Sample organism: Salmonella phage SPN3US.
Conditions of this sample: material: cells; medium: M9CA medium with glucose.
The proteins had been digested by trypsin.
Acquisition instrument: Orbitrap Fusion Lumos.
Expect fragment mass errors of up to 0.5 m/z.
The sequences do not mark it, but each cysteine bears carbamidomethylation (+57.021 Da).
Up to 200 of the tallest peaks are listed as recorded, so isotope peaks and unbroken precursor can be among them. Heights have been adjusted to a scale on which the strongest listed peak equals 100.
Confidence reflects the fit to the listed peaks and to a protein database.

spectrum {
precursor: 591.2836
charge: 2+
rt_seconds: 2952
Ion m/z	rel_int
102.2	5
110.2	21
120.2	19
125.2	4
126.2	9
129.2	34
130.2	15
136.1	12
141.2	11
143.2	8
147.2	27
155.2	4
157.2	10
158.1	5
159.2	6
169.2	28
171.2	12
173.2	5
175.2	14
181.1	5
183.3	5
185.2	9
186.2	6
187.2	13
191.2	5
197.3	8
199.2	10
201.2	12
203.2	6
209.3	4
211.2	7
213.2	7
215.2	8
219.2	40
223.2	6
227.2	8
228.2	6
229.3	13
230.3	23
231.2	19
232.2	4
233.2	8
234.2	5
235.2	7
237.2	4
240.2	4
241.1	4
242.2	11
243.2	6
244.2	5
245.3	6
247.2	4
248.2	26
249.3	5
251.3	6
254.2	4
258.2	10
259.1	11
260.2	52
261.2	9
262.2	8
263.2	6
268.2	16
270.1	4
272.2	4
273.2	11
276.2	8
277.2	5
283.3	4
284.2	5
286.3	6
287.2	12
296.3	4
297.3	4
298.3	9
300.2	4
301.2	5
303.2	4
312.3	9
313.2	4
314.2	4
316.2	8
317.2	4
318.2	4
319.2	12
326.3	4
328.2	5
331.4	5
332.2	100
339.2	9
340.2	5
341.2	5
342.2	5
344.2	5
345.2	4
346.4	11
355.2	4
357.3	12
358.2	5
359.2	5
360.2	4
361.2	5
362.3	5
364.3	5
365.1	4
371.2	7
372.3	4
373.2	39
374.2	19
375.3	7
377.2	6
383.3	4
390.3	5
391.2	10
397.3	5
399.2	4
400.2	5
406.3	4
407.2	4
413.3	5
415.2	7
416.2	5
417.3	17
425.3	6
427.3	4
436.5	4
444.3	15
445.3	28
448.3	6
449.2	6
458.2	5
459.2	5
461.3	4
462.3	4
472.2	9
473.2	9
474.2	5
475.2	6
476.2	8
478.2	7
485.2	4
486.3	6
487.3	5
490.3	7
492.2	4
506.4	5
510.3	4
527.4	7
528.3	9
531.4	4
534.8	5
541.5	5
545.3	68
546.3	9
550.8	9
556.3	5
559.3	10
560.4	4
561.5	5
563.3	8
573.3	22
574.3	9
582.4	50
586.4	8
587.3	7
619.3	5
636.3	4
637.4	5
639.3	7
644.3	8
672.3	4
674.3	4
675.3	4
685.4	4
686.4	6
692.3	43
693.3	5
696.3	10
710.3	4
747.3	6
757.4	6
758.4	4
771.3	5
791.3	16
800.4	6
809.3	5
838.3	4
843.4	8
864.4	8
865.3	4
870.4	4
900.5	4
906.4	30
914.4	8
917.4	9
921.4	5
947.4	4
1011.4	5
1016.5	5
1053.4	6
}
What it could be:
* QFDVFPEGSR - 99%
Modified residues: none | Error: +1.2 ppm | Species: Salmonella phage | Stretches of unproven order: Q1-F2, P6-E7, G8-S9
Peak assignments: y1 (175.2), y3 (319.2), y5 (545.3), y5(2+) (273.2), y6 (692.3), y7 (791.3), y8 (906.4), b2 (276.2), b3 (391.2), b4 (490.3), b5 (637.4), y6-H2O (674.3), b2-H2O (258.2), b2-NH3 (259.1), b3-H2O (373.2), b4-H2O (472.2), b4-NH3 (473.2), b5-H2O (619.3), a2 (248.2), parent-H2O(2+) (582.4), y5 isotope (546.3), y6 isotope (693.3)